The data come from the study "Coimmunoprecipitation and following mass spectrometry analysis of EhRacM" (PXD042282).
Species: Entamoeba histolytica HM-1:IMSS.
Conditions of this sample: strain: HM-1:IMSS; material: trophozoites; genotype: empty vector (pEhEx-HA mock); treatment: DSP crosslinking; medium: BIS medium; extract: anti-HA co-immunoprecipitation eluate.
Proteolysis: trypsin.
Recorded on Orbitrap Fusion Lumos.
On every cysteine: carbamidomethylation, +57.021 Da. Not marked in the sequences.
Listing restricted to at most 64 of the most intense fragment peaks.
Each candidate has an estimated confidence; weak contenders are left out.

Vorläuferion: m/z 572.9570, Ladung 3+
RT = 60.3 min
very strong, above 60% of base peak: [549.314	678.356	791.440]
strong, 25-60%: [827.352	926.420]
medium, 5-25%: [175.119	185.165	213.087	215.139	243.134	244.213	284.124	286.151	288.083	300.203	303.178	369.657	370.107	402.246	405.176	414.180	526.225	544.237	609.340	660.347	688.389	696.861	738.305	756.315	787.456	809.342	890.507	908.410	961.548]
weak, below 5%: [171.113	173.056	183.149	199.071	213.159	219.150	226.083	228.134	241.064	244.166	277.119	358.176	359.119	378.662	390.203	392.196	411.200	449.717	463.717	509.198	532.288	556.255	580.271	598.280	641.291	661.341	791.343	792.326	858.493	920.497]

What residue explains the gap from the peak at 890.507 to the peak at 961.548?
Observed 71.041, residue mass 71.037, matched to alanine (A).

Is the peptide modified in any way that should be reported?
No, there is none to report.

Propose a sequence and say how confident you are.
EGKNDPDAVIEFVQR (0.99)

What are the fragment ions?
171.113 → internal AV
175.119 → y1
185.165 → internal VI-CO
213.087 → internal DP
213.159 → internal VI
215.139 → internal IE-CO
228.134 → internal VQ
243.134 → internal IE
277.119 → internal EF
284.124 → internal PDA
286.151 → y2-NH3
303.178 → y2
369.657 → b7-H2O²⁺
378.662 → b7²⁺
390.203 → internal IEF
402.246 → y3
405.176 → b8-H2O²⁺
411.200 → b4-H2O
414.180 → b8²⁺
463.717 → b9²⁺
526.225 → b5-H2O
532.288 → y4-NH3
544.237 → b5
549.314 → y4
641.291 → b6
660.347 → y5-H2O
678.356 → y5
738.305 → b7-H2O
756.315 → b7
791.440 → y6
809.342 → b8-H2O
827.352 → b8
890.507 → y7
908.410 → b9-H2O
926.420 → b9
961.548 → y8

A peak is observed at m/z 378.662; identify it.
m/z 378.662 is due to b7²⁺, that is, the first 7 residues (EGKNDPD), charge 2+.

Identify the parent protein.
Malic enzyme, putative (EHI_044970, A0A8U0WNY6), residues 143 to 157 (not unique: other genes encoding it, 1).